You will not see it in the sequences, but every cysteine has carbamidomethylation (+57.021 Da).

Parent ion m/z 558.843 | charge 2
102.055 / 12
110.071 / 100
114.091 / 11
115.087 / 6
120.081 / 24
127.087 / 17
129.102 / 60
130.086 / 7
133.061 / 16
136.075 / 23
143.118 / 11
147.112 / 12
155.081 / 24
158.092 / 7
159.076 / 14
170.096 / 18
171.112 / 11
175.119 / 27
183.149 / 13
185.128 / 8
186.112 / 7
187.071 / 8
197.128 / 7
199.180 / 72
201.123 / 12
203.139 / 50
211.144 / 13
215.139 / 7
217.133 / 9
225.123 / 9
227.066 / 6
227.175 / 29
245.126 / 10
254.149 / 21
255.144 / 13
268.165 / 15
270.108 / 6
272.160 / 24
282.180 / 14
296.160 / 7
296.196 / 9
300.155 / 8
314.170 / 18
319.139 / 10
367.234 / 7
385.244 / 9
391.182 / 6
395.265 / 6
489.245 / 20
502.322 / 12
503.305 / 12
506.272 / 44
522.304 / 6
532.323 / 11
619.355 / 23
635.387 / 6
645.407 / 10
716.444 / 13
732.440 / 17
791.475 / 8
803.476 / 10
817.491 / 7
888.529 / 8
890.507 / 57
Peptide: LLSALLPFSR [99%]
Explained intensity: 38% | From protein: Rho guanine nucleotide exchange factor 1 (ARHGEF1, A0A3Q2GZS0) | Residues: 868-877 | Protein's organism: Equus caballus
Matched peaks: y(1) (175.119) | y(4) (506.272) | y(5) (619.355) | y(6) (732.440) | y(7) (803.476) | y(8) (890.507) | b(2) (227.175) | b(4) (385.244) | y(1)-NH3 (158.092) | y(2)-NH3 (245.126) | y(4)-NH3 (489.245) | b(3)-H2O (296.196) | b(4)-H2O (367.234) | a(2) (199.180) | int(LSA-H2O) (254.149) | int(LSA) (272.160) | int(ALLP) (395.265) | immonium F (120.081)

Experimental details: Species of origin: Equus caballus. The sample: material: synovial fluid; extract: ProteoMiner depleted. Protease for the digest: trypsin. The instrument was Q Exactive.